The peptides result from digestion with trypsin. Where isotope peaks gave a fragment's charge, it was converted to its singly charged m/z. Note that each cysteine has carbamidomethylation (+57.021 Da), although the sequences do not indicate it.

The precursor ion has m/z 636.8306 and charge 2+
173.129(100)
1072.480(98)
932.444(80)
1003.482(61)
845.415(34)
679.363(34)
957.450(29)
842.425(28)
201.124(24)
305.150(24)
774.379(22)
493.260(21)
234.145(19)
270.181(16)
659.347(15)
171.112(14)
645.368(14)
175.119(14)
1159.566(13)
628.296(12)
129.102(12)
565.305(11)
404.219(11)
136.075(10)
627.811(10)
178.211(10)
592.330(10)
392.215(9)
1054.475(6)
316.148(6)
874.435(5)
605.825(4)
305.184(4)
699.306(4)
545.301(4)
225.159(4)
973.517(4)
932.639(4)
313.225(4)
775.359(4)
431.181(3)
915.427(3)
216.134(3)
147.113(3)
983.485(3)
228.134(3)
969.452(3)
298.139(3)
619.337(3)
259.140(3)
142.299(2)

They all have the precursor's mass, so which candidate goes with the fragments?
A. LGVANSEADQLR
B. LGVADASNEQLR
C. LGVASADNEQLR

Option: C; peptide: LGVASADNEQLR. Count of matched b and y ions: 6 for A, 8 for B and 10 for C.

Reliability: 99%
Labelled peaks:
- 175.119: y1
- 545.301: y4
- 659.347: y5
- 774.379: y6
- 845.415: y7
- 932.444: y8
- 1003.482: y9
- 1159.566: y11
- 171.112: b2
- 270.181: b3
- 915.427: y8-NH3
- 228.134: int. GVA